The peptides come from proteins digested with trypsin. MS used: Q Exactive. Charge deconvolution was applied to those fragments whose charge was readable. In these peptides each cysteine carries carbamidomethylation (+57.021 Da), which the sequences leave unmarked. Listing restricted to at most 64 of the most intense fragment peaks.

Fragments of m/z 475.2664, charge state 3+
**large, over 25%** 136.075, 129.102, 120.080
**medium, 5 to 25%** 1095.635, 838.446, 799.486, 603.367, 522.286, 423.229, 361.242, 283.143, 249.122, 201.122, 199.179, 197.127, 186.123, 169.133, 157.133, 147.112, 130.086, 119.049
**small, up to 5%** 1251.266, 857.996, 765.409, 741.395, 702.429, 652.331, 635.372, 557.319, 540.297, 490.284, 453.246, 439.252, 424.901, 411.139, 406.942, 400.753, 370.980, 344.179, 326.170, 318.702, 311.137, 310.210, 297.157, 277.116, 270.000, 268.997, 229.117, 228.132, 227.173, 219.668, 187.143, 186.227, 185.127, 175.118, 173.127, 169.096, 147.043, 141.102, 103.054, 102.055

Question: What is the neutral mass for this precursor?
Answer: The expression (m/z − 1.00728) × 3 evaluates to 1422.777 Da.

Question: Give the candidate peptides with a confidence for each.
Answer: YFEGKPVIETIK
Estimated confidence: high, 99%
Alternative assignments: none close

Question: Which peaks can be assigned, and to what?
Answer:
mz,ion
147.11,y1
361.24,y3
490.28,y4
603.37,y5
702.43,y6
799.49,y7
311.14,b2
129.10,y1-H2O
130.09,y1-NH3
1095.64,y10-H2O
283.14,a2
169.13,PV-CO internal
186.12,GK internal
197.13,PV internal
249.12,FE-CO internal
277.12,FE internal
310.21,PVI internal
326.17,IET-H2O internal
344.18,IET internal
439.25,PVIE internal
540.30,PVIET internal
102.06,imm. E
120.08,imm. F
136.08,imm. Y

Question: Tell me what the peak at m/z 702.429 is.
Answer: The signal at m/z 702.429 corresponds to y6, namely the last 6 residues (VIETIK), charge 1+.

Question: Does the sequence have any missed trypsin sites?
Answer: No site was missed.